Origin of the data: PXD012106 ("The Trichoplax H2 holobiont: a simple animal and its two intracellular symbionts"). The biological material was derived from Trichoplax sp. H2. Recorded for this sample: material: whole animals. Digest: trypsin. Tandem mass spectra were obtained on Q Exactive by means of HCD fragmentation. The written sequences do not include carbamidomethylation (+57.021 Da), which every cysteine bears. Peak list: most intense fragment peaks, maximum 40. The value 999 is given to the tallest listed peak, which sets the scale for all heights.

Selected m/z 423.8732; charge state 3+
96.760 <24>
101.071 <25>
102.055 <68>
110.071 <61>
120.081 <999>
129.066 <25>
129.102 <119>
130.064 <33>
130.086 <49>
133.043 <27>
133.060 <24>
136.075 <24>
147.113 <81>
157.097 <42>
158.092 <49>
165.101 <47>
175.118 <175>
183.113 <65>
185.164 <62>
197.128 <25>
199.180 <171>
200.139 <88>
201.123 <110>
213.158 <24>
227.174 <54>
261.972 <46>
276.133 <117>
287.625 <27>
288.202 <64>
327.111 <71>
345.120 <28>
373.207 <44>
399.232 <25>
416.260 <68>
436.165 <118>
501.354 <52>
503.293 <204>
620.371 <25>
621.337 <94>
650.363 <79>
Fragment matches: 175.118: y1+; 288.202: y2+; 416.260: y3+; 503.293: y4+; 650.363: y5+; 276.133: b2+; 436.165: b3+; 158.092: y1-NH3+; 399.232: y3-NH3+; 327.111: int CPS-H2O; 345.120: int CPS; 101.071: imm. Q; 120.081: imm. F; 133.043: imm. C(cam)
Sequence: FQCPSFSQIR - 0.99
Modifications: only the fixed ones; Theoretical neutral mass: 1268.5972 Da; Precursor mass error: +0.5 ppm; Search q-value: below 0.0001; Order taken from the database: F1-Q2, P4-S5